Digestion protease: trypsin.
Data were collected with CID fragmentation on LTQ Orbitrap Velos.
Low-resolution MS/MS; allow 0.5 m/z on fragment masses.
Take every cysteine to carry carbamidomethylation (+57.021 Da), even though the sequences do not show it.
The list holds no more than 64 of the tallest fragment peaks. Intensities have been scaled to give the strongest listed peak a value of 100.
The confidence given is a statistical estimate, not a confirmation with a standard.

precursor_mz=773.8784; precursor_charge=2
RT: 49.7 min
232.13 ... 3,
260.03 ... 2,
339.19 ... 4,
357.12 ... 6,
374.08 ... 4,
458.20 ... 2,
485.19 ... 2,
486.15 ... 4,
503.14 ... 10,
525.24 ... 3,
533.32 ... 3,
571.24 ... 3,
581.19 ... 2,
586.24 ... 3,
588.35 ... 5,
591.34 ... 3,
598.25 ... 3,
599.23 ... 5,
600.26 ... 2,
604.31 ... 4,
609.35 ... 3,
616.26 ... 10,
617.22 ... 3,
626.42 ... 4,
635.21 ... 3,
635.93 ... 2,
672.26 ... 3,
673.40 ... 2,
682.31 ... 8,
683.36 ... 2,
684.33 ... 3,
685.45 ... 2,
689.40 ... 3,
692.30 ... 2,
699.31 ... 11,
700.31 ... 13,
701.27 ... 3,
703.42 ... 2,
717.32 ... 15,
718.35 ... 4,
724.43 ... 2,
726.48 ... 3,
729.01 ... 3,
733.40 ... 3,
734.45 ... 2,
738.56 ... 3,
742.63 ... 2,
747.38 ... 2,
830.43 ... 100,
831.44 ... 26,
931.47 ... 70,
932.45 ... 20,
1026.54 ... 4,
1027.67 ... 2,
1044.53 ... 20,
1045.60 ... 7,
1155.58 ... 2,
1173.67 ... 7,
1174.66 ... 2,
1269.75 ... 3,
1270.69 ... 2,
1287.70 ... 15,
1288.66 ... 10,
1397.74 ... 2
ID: CVNELTPEASEAVK
Match confidence: almost certain, 99%
Modified residues: only the fixed ones; Chemical formula: C64H107N17O25S; Precursor error: +5.0 ppm; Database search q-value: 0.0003; Residues whose order the peaks leave open: C1-V2, S10-K14
What each peak is: 232.13 -> a(2); 260.03 -> b(2); 357.12 -> b(3)-NH3; 374.08 -> b(3); 485.19 -> b(4)-H2O; 486.15 -> b(4)-NH3; 503.14 -> b(4); 533.32 -> y(5); 586.24 -> y(6)-H2O; 588.35 -> a(5); 598.25 -> b(5)-H2O; 599.23 -> b(5)-NH3; 600.26 -> b(5)-NH3 isotope; 604.31 -> y(6); 616.26 -> b(5); 617.22 -> b(5) isotope; 689.40 -> a(6); 699.31 -> b(6)-H2O; 700.31 -> b(6)-NH3; 701.27 -> b(6)-NH3 isotope; 717.32 -> b(6); 718.35 -> b(6) isotope; 733.40 -> y(7); 734.45 -> y(7) isotope; 830.43 -> y(8); 831.44 -> y(8) isotope; 931.47 -> y(9); 932.45 -> y(9) isotope; 1026.54 -> y(10)-H2O; 1027.67 -> y(10)-H2O isotope; 1044.53 -> y(10); 1045.60 -> y(10) isotope; 1155.58 -> y(11)-H2O; 1173.67 -> y(11); 1174.66 -> y(11) isotope; 1287.70 -> y(12); 1288.66 -> y(12) isotope